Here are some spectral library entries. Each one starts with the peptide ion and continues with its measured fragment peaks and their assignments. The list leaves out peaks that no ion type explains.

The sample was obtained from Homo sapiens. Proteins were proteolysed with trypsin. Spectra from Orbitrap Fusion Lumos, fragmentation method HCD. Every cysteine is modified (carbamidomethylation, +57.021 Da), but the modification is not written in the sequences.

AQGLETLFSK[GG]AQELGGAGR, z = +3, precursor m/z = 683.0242
171.11	14	internal GL
183.08	44	b2-NH3
200.10	89	b2
232.14	21	y2
257.12	47	b3
360.20	25	y4
417.22	99	y5
530.30	62	y6
582.29	20	b6-H2O
659.35	100	y7
787.41	95	y8
858.44	98	y9
924.49	47	y17^2+
1100.58	39	y10
1187.62	76	y11
1334.69	61	y12
ID confidence: 0.99